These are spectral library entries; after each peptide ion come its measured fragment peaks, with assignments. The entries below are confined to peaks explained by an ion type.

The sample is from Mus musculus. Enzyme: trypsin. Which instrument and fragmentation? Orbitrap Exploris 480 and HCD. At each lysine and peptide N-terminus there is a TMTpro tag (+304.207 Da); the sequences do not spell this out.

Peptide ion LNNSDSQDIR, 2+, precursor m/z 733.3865
288.205=1.00 [y2]|618.323=0.37 [y5]|175.120=0.24 [y1]|1178.567=0.18 [b8]|
848.447=0.13 [b5]|418.301=0.10 [b1]|1048.469=0.07 [y9]|1161.545=0.06 [b8-NH3]|
271.178=0.06 [y2-NH3]|305.216=0.06 [intact tag]|390.305=0.06 [a1]|532.346=0.05 [b2]|
646.387=0.04 [b3]|934.426=0.04 [y8]|820.386=0.03 [y7]|386.206=0.03 [y3-NH3]|
158.093=0.03 [y1-NH3]|724.876=0.03 [prec-NH3(2+)]|1031.446=0.03 [y9-NH3]|331.126=0.03 [internal-DSQ]|
403.232=0.03 [y3]|935.485=0.02 [b6]|531.291=0.02 [y4]|917.400=0.02 [y8-NH3]|
724.382=0.02 [prec-H2O(2+)]|216.099=0.01 [internal-SQ]
Conf.: confident

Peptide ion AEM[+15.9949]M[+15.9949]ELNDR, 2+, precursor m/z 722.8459
1156.548=1.00 [b7+i]|1155.548=0.84 [b7]|175.120=0.50 [y1]|690.846=0.48 [prec-CH4SO(2+)]|
517.276=0.19 [y4]|305.216=0.16 [intact tag]|505.299=0.14 [b2]|1138.523=0.12 [b7-NH3]|
376.253=0.09 [b1]|477.302=0.08 [a2]|864.418=0.07 [b5-CH4SO]|729.358=0.07 [y6-CH4SO]|
588.337=0.06 [b3-CH4SO]|387.164=0.06 [y3-NH3]|1137.532=0.06 [b7-H2O]|652.336=0.05 [b3]
Conf.: confident